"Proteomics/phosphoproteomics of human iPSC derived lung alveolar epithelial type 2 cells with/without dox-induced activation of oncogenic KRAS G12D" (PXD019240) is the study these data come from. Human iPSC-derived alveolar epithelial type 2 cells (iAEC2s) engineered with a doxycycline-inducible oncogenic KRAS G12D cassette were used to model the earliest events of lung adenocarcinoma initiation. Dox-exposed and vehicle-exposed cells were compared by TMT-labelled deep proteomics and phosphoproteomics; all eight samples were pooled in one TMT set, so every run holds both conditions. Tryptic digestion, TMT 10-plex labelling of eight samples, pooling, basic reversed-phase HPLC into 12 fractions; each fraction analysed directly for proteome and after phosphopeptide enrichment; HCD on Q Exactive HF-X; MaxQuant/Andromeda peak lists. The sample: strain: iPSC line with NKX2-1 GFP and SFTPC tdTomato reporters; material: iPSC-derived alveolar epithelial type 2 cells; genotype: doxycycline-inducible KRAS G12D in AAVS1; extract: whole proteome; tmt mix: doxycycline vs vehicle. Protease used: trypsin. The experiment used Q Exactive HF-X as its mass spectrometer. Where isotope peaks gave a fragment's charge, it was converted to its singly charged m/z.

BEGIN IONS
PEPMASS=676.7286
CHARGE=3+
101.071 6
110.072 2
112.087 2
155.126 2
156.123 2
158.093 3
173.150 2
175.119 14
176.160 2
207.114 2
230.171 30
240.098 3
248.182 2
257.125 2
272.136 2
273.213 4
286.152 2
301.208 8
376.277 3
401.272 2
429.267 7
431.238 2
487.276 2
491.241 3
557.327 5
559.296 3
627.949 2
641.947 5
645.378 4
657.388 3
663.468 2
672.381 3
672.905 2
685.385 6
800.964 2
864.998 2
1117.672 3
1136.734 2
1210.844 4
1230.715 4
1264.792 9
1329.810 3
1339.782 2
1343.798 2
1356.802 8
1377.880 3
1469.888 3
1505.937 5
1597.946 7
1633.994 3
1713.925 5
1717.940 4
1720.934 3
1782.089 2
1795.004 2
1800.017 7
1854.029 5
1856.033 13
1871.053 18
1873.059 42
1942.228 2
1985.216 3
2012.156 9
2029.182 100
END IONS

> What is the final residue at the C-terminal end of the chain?
That is arginine (R).

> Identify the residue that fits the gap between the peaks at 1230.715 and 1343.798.
Measured gap 113.083 versus residue mass 113.084: a match to leucine or isoleucine (L/I).

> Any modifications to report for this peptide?
Yes. Modification(s): a TMT 6/10/11-plex tag on the N-terminus and a TMT 6/10/11-plex tag on K8.

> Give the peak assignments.
- 175.119: y1 +R
- 431.238: y3 +QQ
- 559.296: y4 +Q
- 672.381: y5 +L
- 1230.715: y8 +NSK(tmt)
- 1343.798: y9 +L
- 301.208: b1 +(tmt)-A
- 429.267: b2 +Q
- 557.327: b3 +Q
- 685.385: b4 +Q
- 1356.802: b8
- 1469.888: b9 +L
- 1597.946: b10 +Q
- 158.093: y1-NH3
- 286.152: y2-NH3
- 1339.782: b8-NH3
- 273.213: a1
- 401.272: a2
- 657.388: a4
- 101.071: Imm-Q
- 112.087: Imm-R-NH3
- 230.171: whole tag

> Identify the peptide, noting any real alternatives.
(tmt)-AQQQLNSK(tmt)LQQQR
How sure: high, 99%
Not ruled out: nothing close